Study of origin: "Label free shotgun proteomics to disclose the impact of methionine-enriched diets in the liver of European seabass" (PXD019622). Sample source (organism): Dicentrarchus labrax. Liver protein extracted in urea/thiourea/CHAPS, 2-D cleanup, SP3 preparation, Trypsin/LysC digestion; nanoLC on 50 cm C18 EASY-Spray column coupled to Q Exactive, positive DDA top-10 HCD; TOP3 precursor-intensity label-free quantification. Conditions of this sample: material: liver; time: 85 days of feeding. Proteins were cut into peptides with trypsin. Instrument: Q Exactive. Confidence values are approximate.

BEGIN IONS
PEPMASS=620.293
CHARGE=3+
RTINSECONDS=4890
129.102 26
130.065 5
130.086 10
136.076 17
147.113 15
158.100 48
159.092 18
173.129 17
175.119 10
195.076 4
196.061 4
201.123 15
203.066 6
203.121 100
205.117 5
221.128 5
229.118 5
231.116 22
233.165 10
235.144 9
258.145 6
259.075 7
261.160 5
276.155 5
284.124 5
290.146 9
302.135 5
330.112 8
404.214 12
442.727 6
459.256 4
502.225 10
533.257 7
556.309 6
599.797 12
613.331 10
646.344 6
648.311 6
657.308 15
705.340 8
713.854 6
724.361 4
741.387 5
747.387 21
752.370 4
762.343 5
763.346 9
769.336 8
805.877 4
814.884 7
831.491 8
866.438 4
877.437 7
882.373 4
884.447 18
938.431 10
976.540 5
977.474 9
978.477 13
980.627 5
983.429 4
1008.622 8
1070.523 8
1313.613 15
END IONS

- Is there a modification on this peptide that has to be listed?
  Yes, the peptide has deamidation on N6.

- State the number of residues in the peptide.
  The peptide has 17 residues.

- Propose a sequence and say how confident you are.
  - MVSDIN[+0.9840]GAWHTLEGAEK - very high

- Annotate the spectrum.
  - y1-H2O, 129.102
- y1-NH3, 130.086
- y1, 147.113
- imm(W), 159.092
- int DI-CO, 201.123
- int SD, 203.066
- a2, 203.121
- int DI, 229.118
- b2, 231.116
- y2-H2O, 258.145
- y2, 276.155
- int VSD-H2O, 284.124
- int VSD, 302.135
- y4, 404.214
- y8++, 442.727
- y5, 533.257
- y11++, 599.797
- y6, 646.344
- y12++, 657.308
- y13-NH3++, 705.340
- y13++, 713.854
- y7, 747.387
- y15-H2O++, 805.877
- y15++, 814.884
- y8-H2O, 866.438
- y8, 884.447
- y9, 1070.523
- y12, 1313.613